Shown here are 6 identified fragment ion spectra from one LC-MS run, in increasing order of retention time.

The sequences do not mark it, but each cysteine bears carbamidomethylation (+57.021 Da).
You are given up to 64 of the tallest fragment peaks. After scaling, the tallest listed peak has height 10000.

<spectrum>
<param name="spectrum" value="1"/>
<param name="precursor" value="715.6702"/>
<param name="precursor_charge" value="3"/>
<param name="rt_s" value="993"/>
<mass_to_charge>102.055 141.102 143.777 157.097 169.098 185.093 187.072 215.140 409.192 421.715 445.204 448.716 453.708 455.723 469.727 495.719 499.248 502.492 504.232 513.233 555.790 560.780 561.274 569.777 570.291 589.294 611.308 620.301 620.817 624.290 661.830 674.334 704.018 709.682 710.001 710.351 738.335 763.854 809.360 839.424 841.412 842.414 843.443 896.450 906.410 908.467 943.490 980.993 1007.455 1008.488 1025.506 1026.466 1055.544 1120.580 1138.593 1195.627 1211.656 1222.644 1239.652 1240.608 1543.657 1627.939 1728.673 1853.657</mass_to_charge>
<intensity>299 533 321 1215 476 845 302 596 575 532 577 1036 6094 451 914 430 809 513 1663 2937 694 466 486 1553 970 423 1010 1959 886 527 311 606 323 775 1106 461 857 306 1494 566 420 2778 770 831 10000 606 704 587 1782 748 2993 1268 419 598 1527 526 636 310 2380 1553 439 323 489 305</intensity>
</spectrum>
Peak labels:
- y3, 409.192
- y7, 809.360
- y8, 906.410
- y8++, 453.708
- y9, 1007.455
- y9++, 504.232
- y10++, 560.780
- b2, 185.093
- b9++, 448.716
- b10++, 513.233
- b11++, 569.777
- b12++, 620.301
- y8-CH4SO, 842.414
- y9-NH3++, 495.719
- a2, 157.097
- p-NH3+++, 710.001
- int(PA-CO), 141.102
- int(PA), 169.098
- int(EG), 187.072
- int(LT), 215.140
- immonium E, 102.055
Likeliest peptide: SPPREGSQGELTPANSQSRM[+15.9949] (fairly high)
Error: -1.3 ppm; Bond coverage: 7 of 19

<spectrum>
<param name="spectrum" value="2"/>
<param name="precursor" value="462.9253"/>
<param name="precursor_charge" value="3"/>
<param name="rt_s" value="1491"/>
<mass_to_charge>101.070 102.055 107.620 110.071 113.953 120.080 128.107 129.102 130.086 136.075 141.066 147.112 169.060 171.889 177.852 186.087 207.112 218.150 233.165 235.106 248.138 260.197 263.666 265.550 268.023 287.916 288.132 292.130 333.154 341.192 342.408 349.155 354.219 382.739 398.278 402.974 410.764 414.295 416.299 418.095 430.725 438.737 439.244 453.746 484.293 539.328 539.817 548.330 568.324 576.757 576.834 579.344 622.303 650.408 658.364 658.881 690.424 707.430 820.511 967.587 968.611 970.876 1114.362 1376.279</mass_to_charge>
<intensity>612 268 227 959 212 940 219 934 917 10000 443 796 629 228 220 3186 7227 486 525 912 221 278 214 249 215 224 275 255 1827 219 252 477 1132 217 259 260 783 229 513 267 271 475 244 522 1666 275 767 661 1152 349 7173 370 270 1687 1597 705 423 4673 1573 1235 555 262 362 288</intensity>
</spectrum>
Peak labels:
- y1, 147.112
- y2, 260.197
- y3, 416.299
- y5, 650.408
- y6, 707.430
- y6++, 354.219
- y7, 820.511
- y7++, 410.764
- y8, 967.587
- y8++, 484.293
- y9++, 548.330
- y10++, 576.834
- y11++, 658.364
- y11+++, 439.244
- b2, 235.106
- b3, 292.130
- y1-H2O, 129.102
- y1-NH3, 130.086
- y9-NH3++, 539.817
- y10-NH3++, 568.324
- a2, 207.112
- int(GQ), 186.087
- int(GQF), 333.154
- immonium Q, 101.070
- immonium H, 110.071
- immonium F, 120.080
- immonium Y, 136.075
Likeliest peptide: AYGQFIGPHRIK (high)
Error: -2.0 ppm; Bond coverage: 10 of 11

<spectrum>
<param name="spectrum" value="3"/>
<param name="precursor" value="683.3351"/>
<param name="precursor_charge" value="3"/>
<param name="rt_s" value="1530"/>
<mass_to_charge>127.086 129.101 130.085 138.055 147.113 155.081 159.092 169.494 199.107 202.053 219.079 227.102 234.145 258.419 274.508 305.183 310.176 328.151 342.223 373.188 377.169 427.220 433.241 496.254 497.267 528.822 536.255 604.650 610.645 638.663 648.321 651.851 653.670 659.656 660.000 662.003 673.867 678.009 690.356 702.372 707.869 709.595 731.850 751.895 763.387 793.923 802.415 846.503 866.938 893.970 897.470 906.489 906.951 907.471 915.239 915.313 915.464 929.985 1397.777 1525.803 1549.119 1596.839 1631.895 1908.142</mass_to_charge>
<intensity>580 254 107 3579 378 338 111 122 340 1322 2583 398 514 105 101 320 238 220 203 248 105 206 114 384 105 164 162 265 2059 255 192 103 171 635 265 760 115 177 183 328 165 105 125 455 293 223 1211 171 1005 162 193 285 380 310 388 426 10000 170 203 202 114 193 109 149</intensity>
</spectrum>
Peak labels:
- y1, 147.113
- y2, 234.145
- y3, 305.183
- y4, 433.241
- y13++, 751.895
- y14++, 802.415
- y15++, 866.938
- y16++, 915.464
- y16+++, 610.645
- y17+++, 659.656
- b2, 219.079
- y1-H2O, 129.101
- y1-NH3, 130.085
- y16-NH3++, 906.951
- b2-CH4SO, 155.081
- p-CH4SO+++, 662.003
- int(PE-CO), 199.107
- int(PE), 227.102
- int(PET), 328.151
- int(PETV), 427.220
Likeliest peptide: AM[+15.9949]PETVVIRSEEQEQASK (high)
Error: -2.8 ppm; Bond coverage: 9 of 17

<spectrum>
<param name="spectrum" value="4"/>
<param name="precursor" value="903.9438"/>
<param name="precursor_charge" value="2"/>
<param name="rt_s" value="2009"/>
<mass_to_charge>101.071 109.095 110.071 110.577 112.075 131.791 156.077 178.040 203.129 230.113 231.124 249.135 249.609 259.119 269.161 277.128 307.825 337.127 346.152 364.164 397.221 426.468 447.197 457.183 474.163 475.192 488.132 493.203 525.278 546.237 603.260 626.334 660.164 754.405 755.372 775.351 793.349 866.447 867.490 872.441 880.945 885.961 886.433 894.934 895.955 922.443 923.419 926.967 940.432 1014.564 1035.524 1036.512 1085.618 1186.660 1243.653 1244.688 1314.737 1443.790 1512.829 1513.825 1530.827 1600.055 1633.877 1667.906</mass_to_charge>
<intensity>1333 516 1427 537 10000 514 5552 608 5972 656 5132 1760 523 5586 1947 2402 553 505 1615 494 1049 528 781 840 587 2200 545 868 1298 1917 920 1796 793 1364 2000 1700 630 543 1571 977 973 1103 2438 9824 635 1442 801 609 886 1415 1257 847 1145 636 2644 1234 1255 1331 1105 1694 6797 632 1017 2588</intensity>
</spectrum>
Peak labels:
- y1, 156.077
- y2, 269.161
- y3, 397.221
- y4, 525.278
- y5, 626.334
- y11, 1243.653
- b2, 277.128
- b3, 364.164
- b4, 493.203
- b8, 793.349
- b9, 940.432
- b2-H2O, 259.119
- b3-H2O, 346.152
- b4-H2O, 475.192
- b5-H2O, 546.237
- b6-H2O, 603.260
- b8-H2O, 775.351
- a1, 112.075
- a2, 249.135
- p-H2O++, 894.934
- int(QT), 230.113
- immonium Q, 101.071
- immonium H, 110.071
Likeliest peptide: [+42.0106]-PHSEAGTAFIQTQQLH (high)
Error: +1.9 ppm; Bond coverage: 11 of 15

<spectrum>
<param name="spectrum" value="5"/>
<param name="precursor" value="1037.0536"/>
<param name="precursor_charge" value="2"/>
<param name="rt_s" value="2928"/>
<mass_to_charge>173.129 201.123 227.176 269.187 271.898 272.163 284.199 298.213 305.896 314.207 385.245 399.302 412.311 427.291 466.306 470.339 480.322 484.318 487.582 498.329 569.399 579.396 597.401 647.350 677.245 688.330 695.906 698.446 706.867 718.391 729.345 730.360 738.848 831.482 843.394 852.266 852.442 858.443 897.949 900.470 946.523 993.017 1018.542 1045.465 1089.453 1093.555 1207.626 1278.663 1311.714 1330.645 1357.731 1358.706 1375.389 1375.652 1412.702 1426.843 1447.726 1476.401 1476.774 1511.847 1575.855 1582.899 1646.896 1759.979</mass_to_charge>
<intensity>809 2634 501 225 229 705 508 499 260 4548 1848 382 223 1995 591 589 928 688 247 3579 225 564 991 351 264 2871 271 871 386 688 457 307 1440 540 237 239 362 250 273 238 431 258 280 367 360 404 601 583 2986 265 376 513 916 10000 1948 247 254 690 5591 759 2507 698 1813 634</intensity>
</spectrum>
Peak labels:
- y13, 1375.652
- y13++, 688.330
- y14++, 738.848
- b2, 201.123
- b3, 314.207
- b4, 427.291
- b5, 498.329
- b6, 597.401
- b7, 698.446
- y14-CH4SO, 1412.702
- b5-H2O, 480.322
- a2, 173.129
- a6, 569.399
- int(LI), 227.176
- int(AVT), 272.163
- int(LAV), 284.199
- int(ILA), 298.213
- int(LAVT), 385.245
Likeliest peptide: SLILAVTPANM[+15.9949]DLANSDALK (fairly high)
Error: +5.0 ppm; Bond coverage: 6 of 19

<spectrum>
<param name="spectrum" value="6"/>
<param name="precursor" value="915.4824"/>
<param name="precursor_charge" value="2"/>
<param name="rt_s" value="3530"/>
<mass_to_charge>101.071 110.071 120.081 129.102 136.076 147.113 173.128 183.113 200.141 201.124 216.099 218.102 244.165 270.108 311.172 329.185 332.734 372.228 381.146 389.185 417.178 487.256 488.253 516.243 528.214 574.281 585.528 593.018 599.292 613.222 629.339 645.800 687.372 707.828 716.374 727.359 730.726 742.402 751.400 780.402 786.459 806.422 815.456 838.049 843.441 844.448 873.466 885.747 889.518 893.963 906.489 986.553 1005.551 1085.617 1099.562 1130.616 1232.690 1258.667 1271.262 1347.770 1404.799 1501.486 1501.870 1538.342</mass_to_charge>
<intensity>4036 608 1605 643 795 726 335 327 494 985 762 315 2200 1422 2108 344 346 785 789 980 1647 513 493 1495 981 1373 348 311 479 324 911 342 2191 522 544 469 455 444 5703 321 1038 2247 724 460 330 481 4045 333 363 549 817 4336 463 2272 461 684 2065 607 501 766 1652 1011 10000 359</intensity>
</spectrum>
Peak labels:
- y1, 147.113
- y2, 244.165
- y3, 372.228
- y4, 487.256
- y5, 574.281
- y6, 687.372
- y8, 873.466
- y9, 986.553
- y10, 1085.617
- y11, 1232.690
- y14++, 751.400
- b2, 201.124
- b3, 329.185
- y1-H2O, 129.102
- y14-H2O++, 742.402
- y15-H2O++, 806.422
- b2-H2O, 183.113
- b3-H2O, 311.172
- a2, 173.128
- p-H2O++, 906.489
- int(SQ), 216.099
- int(PGD), 270.108
- int(PGDF), 417.178
- int(PGDFV), 516.243
- immonium Q, 101.071
- immonium F, 120.081
Likeliest peptide: LSQPGDFVLSVLSDQPK (high)
Error: -3.7 ppm; Bond coverage: 12 of 16

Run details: Sample origin: Homo sapiens. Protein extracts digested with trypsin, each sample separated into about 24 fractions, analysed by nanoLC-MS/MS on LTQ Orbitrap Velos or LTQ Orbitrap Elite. Fragmentation was done with HCD.